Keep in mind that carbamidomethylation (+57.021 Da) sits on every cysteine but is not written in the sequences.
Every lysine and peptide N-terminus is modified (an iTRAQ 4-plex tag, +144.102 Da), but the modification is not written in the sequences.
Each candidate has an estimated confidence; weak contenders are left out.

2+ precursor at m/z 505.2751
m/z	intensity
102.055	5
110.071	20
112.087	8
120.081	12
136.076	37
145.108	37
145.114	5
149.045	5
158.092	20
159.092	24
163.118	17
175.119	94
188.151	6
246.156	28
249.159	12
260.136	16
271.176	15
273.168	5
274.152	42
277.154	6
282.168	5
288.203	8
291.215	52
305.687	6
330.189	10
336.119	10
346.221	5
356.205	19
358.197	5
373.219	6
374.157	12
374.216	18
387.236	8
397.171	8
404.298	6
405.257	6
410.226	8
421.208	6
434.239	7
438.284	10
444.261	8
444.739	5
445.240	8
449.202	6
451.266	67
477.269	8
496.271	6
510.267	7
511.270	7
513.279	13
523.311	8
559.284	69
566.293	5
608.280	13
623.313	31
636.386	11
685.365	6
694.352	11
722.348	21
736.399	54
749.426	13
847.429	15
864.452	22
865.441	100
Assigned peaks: 175.119 (y_1) | 288.203 (y_2) | 451.266 (y_3) | 566.293 (y_4) | 623.313 (y_5) | 736.399 (y_6) | 274.152 (b_1) | 387.236 (b_2) | 444.261 (b_3) | 559.284 (b_4) | 722.348 (b_5) | 158.092 (y_1-NH3) | 271.176 (y_2-NH3) | 434.239 (y_3-NH3) | 246.156 (a_1) | 694.352 (a_5) | 496.271 (parent-H2O++) | 249.159 (int. YI-CO) | 277.154 (int. YI) | 336.119 (int. GDY) | 449.202 (int. IGDY) | 102.055 (imm. E) | 112.087 (imm. R-NH3) | 136.076 (imm. Y) | 145.108 (cleaved tag)
Interpretation: EIGDYIR (99%)
Modifications: only the fixed ones; Calculated mass: 1008.5362 Da; Precursor mass error: -0.5 ppm; Share of listed intensity explained: 54%; Backbone bonds with an ion: 6 of 6; Protein match: H/ACA ribonucleoprotein complex subunit DKC1 (Dkc1, Q9ESX5); Protein positions: 82-88; Protein's organism: Mus musculus; Measured neutral mass: 1008.536 Da; Stretches of unproven order: none

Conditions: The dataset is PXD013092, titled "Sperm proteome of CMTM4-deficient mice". The sample was obtained from Mus musculus. Recorded for this sample: material: sperm; itraq mix: Cmtm4 knockout and wild type. The protease here was trypsin. Acquisition was done on Q Exactive.